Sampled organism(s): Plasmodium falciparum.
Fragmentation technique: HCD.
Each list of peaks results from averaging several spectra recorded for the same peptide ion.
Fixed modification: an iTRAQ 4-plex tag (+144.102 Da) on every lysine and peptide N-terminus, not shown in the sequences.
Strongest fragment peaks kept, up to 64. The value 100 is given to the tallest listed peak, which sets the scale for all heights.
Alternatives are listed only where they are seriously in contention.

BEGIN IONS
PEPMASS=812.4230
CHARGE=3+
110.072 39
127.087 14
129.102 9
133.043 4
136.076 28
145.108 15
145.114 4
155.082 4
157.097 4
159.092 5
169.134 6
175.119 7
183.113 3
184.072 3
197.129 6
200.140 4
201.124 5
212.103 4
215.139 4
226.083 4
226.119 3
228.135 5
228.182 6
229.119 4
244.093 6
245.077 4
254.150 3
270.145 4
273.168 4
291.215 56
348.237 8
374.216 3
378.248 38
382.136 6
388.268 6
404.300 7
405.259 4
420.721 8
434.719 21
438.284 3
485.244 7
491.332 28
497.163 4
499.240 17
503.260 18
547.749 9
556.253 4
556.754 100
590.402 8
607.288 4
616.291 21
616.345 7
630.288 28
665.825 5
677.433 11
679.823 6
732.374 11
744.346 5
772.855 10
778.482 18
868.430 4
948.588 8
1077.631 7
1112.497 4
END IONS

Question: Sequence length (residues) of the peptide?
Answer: Length: 20 residues.

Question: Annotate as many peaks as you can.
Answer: 110.072: immonium H; 145.108: cleaved tag; 183.113: internal LS-H2O; 197.129: internal IT-H2O; 201.124: internal LS; 215.139: internal IT; 229.119: internal ID; 245.077: internal ED; 273.168: b2; 291.215: y1; 374.216: b3; 378.248: y2; 382.136: internal DHE; 434.719: b7^2+; 485.244: b4-H2O; 491.332: y3; 497.163: internal DHED; 499.240: b8^2+; 503.260: b4; 547.749: b9-H2O^2+; 556.754: b9^2+; 590.402: y4; 616.345: b5; 630.288: b10^2+; 677.433: y5; 679.823: b11^2+; 744.346: b12^2+; 772.855: b13^2+; 778.482: y6; 868.430: b7; 948.588: y8; 1077.631: y9; 1112.497: b9

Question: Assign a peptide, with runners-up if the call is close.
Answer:
* GATEIDHEDFVEGITSVLSK 0.99

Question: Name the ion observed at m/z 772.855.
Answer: What appears at m/z 772.855 is b13^2+, namely the first 13 residues (GATEIDHEDFVEG), charge 2+.